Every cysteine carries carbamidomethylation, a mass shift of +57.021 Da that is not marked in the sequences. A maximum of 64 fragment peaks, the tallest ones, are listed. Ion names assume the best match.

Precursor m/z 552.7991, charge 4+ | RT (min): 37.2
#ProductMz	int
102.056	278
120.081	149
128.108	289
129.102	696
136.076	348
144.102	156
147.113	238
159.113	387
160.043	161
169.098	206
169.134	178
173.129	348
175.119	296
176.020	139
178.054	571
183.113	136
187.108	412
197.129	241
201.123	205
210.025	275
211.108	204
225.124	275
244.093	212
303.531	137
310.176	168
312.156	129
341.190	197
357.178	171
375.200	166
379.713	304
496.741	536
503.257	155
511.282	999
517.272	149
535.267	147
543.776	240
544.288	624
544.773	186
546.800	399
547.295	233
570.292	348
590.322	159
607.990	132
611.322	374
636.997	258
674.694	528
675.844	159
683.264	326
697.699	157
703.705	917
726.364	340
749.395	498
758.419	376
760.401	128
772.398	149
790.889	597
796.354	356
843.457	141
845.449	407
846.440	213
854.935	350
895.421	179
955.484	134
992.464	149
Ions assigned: 175.12 [y1], 511.28 [y9++], 341.19 [y9+++], 546.80 [y10++], 611.32 [y11++], 675.84 [y12++], 726.36 [y13++], 790.89 [y14++], 854.94 [y15++], 570.29 [y15+++], 607.99 [y16+++], 637.00 [y17+++], 674.69 [y18+++], 703.71 [y19+++], 187.11 [b2], 169.10 [b2-H2O], 159.11 [a2], 102.06 [Imm-E]
Peptide call: VSLSIKETEEAPAQPERAPR 99%
Modified residues: none; Elemental formula: C94H158N28O33; Error: +5.7 ppm; Matched intensity: 38%; Protein match: 30S ribosomal protein S1 (rpsA, A0ABT6THN4); Measured neutral mass: 2207.167 Da; Order not shown by the fragments: P12-P19

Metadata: The sample derives from Cohnella sp. Recorded for this sample: strain: 56 VKM B-36720; genome: JAZDQE000000000; material: culture supernatant (secretome); extract: in-gel tryptic digest. The digest was prepared with trypsin. Acquisition: HCD on Q Exactive HF.